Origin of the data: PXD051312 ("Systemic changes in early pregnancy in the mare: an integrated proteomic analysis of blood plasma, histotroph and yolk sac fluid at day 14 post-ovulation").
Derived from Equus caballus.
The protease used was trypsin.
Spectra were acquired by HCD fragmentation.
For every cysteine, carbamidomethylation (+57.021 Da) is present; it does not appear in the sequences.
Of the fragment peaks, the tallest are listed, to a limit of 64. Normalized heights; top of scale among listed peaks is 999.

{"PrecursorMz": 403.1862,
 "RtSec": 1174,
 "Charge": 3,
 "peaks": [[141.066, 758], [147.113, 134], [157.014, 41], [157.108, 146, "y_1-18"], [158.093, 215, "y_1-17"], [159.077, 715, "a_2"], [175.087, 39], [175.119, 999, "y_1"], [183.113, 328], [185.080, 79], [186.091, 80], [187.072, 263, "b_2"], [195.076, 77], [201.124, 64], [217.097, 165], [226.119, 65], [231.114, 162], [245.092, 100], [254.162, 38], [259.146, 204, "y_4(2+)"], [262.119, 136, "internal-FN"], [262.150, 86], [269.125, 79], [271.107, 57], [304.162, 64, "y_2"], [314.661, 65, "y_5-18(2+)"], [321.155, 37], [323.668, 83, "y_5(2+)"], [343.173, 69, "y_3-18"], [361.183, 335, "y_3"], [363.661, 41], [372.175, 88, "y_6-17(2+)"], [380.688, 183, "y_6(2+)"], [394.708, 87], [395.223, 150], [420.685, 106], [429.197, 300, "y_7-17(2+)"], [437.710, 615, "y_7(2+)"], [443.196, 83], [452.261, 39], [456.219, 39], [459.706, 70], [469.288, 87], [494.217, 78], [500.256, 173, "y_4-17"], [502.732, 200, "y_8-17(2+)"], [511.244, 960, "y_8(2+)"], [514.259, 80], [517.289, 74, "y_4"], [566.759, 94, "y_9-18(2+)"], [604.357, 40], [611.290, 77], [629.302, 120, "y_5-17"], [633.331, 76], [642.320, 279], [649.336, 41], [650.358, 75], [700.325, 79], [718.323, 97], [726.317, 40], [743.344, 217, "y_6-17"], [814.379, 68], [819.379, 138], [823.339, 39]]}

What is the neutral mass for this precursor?
1206.537 Da, calculated as (m/z − 1.00728) × 3.

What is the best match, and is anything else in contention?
{"GEFNNERGER": "firm, 99%"}